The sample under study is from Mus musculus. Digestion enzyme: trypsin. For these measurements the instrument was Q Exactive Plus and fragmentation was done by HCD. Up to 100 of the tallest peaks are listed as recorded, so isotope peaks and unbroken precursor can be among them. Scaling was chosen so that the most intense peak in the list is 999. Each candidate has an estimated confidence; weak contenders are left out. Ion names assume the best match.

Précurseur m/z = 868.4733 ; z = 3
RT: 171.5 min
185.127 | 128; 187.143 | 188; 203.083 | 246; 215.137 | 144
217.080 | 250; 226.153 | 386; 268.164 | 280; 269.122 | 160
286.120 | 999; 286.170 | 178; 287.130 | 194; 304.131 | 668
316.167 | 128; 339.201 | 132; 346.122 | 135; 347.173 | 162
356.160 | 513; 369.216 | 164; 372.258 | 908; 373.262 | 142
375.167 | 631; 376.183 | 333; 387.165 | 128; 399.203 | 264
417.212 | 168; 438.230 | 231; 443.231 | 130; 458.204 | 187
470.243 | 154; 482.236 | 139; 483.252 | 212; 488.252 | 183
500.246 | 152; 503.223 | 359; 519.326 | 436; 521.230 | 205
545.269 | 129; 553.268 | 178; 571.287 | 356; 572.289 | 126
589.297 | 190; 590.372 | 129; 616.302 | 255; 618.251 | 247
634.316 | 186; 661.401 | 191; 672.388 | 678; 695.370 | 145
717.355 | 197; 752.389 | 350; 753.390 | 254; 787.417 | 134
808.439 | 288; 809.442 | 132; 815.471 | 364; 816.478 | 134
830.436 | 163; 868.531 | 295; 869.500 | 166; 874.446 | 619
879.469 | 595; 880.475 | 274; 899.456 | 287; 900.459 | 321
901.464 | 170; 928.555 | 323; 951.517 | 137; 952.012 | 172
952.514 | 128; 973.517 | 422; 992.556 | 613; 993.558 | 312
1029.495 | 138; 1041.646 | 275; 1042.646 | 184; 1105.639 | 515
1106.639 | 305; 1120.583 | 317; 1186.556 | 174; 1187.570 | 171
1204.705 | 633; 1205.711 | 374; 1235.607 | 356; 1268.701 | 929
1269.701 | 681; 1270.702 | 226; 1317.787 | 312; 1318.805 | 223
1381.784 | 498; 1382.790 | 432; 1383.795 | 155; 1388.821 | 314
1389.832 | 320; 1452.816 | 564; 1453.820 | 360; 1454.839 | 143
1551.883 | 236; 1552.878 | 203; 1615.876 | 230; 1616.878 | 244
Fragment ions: 372.258 (y3 +PKK), 519.326 (y4 +F), 661.401 (y6 +AA), 808.439 (y7 +M(ox)), 879.469 (y8 +A), 992.556 (y9 +L), 1105.639 (y10 +L), 1268.701 (y11 +Y), 1381.784 (y12 +I), 1452.816 (y13 +A), 1615.876 (y14 +Y), 951.517 (y18 2+), 304.131 (b3 +ATM), 375.167 (b4 +A), 488.252 (b5 +L), 589.297 (b6 +T), 815.471 (y8-CH4SO), 928.555 (y9-CH4SO), 1041.646 (y10-CH4SO), 1204.705 (y11-CH4SO), 1317.787 (y12-CH4SO), 1388.821 (y13-CH4SO), 1551.883 (y14-CH4SO), 286.120 (b3-H2O), 470.243 (b5-H2O), 571.287 (b6-H2O), 899.456 (b10-H2O), 347.173 (a4), 316.167 (int MAL), 417.212 (int TMAL), 373.262 (y3 iso1), 572.289 (b6-H2O iso1), 809.442 (y7 iso1), 816.478 (y8-CH4SO iso1), 880.475 (y8 iso1), 900.459 (b10-H2O iso1), 901.464 (b10-H2O iso2), 952.012 (y18 2+ iso1), 952.514 (y18 2+ iso2), 993.558 (y9 iso1), 1042.646 (y10-CH4SO iso1), 1106.639 (y10 iso1), 1205.711 (y11-CH4SO iso1), 1269.701 (y11 iso1), 1270.702 (y11 iso2), 1382.790 (y12 iso1), 1383.795 (y12 iso2), 1389.832 (y13-CH4SO iso1), 1453.820 (y13 iso1), 1552.878 (y14-CH4SO iso1), 1616.878 (y14 iso1)
Candidate: ATMALTLGGTAYAIYLLAM(ox)AAFPKK
Reliability: almost certain, 99%
PTMs: oxidation on M19 | Chemical formula: C121H195N27O32S2 | Cleavages seen: 16 of 24 | Source protein: Cytochrome c oxidase subunit 7A2, mitochondrial (Cox7a2, P48771) | Location: 57-81 | Taxon: Mus musculus | Measured neutral mass: 2602.398 Da | Order not fixed by the main ion series: A1-M3, G8-A11, P23-K25